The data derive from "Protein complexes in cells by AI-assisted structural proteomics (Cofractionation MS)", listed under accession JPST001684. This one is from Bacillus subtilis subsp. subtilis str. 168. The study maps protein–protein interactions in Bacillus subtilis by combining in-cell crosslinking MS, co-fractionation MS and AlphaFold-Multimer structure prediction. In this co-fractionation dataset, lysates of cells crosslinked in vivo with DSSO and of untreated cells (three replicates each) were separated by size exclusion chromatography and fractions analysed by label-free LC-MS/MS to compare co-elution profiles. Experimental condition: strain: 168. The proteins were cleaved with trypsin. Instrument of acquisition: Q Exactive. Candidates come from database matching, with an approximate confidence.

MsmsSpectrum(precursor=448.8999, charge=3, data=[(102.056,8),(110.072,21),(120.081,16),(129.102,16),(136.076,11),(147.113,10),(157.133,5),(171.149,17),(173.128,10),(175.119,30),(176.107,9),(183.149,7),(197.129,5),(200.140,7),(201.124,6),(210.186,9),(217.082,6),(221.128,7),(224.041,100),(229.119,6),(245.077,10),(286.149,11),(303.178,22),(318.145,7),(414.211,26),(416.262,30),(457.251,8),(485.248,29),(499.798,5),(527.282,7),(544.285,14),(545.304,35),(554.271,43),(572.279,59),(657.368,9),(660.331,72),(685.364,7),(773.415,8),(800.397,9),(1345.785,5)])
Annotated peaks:
175.119	y1 +R
303.178	y2 +Q
416.262	y3 +L
545.304	y4 +E
660.331	y5 +D
773.415	y6 +L
414.211	b4
485.248	b5 +A
572.279	b6 +S
685.364	b7 +L
800.397	b8 +D
286.149	y2-NH3
554.271	b6-H2O
457.251	a5
544.285	a6
657.368	a7
173.128	internal-SL-CO
201.124	internal-SL
217.082	internal-DE-CO
229.119	internal-LD
245.077	internal-DE
102.056	imm. E
Likeliest peptide: RAGEASLDELQR (99%)
Modified residues: none | Chemical formula: C54H93N19O21 | Precursor mass error: -1.1 ppm | Share of listed intensity explained: 63% | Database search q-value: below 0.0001 | Protein match: Benzil reductase ((S)-benzoin forming) (yueD, O32099) | Protein's organism: Bacillus subtilis | Observed mass: 1343.678 Da | Order not shown by the fragments: R1-E4